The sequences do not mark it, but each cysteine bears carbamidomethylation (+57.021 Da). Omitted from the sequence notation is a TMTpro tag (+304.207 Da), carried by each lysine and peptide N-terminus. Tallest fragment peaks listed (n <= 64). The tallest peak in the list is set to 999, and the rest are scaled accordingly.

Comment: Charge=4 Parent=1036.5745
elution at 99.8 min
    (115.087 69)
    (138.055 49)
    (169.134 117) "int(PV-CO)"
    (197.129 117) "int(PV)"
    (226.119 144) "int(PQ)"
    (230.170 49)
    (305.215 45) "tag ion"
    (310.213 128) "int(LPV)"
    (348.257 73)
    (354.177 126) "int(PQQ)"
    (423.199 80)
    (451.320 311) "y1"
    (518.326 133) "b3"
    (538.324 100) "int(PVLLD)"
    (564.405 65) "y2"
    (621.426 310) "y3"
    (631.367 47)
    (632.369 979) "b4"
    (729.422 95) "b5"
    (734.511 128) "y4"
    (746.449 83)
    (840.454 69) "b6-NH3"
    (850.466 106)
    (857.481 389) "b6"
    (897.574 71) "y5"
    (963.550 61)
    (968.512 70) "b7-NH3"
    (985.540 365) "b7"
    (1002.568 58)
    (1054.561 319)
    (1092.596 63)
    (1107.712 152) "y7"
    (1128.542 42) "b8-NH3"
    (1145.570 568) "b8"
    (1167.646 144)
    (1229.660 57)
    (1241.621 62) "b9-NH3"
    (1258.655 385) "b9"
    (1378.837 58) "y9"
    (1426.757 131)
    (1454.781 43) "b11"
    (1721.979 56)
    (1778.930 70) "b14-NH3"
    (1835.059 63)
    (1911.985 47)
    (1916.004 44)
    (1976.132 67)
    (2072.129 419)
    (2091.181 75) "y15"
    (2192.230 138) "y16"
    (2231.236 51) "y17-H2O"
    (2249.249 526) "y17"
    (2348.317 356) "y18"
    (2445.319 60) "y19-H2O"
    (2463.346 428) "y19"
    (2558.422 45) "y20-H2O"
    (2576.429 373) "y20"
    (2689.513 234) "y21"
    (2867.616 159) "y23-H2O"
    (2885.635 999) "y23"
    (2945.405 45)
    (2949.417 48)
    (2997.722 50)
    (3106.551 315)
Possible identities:
1. GGVNPQQCLPVLLDVGTNNEELLRDPLYIGLK 0.99
PTMs: only the fixed ones | Elemental formula: C172[13C]14H306N44[15N]4O55S | Calculated mass: 4142.2695 Da | Precursor mass error: -0.1 ppm | Explained intensity: 77% | Specificity: one end was not made by the enzyme

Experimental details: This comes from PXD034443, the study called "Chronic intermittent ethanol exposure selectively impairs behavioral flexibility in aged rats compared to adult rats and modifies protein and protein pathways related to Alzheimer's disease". In terms of species, the sample is from Rattus norvegicus. The sample: material: hippocampus; time: aged (70 weeks old at start); tmt mix: ethanol gavage and water gavage rats; fraction: 6. Enzyme: trypsin. What were the spectra measured on? Q Exactive HF.